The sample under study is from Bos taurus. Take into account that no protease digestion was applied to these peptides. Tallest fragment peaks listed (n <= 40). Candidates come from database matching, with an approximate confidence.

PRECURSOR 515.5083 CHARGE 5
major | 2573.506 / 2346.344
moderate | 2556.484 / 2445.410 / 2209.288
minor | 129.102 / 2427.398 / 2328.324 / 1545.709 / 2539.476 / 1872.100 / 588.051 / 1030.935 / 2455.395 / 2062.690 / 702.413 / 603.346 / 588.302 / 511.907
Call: KVHGSLARAGKVRGQTPKVAKQEK (0.90)
Mods: none
Calculated monoisotopic mass: 2572.5038 Da
Mass error: +0.5 ppm
Explained intensity: 82%
Backbone bonds with an ion: 6 of 23
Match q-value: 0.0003
Precursor neutral mass: 2572.505 Da
Peaks accounted for: {"precursor+": 2573.506, "y22+": 2346.344, "y23+": 2445.410, "y21+": 2209.288, "y1-H2O+": 129.102, "b23+": 2427.398, "y22-H2O+": 2328.324, "b18+": 1872.100, "y6+": 702.413, "y5+": 603.346, "precursor-H2O^5": 511.907}